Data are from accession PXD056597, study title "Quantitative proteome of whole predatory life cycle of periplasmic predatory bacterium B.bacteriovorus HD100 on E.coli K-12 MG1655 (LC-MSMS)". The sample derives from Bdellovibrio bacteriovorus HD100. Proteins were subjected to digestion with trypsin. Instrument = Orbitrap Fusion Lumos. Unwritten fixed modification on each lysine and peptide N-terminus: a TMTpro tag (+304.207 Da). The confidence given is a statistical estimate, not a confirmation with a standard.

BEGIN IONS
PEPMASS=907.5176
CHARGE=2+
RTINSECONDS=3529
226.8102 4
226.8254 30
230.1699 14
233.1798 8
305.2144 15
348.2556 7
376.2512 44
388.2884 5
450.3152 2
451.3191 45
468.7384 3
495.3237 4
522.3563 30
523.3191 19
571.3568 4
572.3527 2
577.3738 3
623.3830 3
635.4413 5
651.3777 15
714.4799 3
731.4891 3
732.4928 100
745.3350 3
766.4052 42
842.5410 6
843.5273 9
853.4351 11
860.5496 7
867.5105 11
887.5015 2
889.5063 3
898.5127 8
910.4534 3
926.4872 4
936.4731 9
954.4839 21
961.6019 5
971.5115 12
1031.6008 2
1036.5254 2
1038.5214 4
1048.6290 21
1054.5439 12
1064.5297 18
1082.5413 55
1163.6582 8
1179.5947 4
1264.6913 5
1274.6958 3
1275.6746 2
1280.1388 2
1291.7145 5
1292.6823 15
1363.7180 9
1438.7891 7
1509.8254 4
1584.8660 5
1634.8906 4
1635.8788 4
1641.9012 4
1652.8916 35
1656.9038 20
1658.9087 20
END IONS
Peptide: AFQDSTQPLAK
Conf.: fairly confident, 85%
Other possibilities: AFQDSTQPIAK, doubtful, 10%
PTMs: only the fixed ones
Molecular formula: C69[13C]14H134N16[15N]4O24
Calculated monoisotopic mass: 1813.0231 Da
Cleavages seen: 10 of 10
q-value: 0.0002
Source protein: General secretion pathway protein D (gspD, Q6MMM9)
Position in protein: 630-640
Organism: Bdellovibrio bacteriovorus
Stretches of unproven order: none
Peak assignments (top candidate): y4 732.4928, b7 1082.5413, y1 451.3191, b1 376.2512, b4 766.4052, y2 522.3563, y7 1048.6290, b6 954.4839, b2 523.3191, b7-H2O 1064.5297, intact tag 305.2144, b3 651.3777, b9 1292.6823, a7 1054.5439, b5 853.4351, y5-NH3 843.5273, b10 1363.7180, b6-H2O 936.4731, precursor-H2O 2+ 898.5127, y8 1163.6582, a1 348.2556, y5 860.5496, y10 1438.7891, y6 961.6019, a9 1264.6913, y3 635.4413, y9 1291.7145, b8 1179.5947, a6 926.4872, a2 495.3237, y9-NH3 1274.6958, a3 623.3830, y4-H2O 714.4799, y7-NH3 1031.6008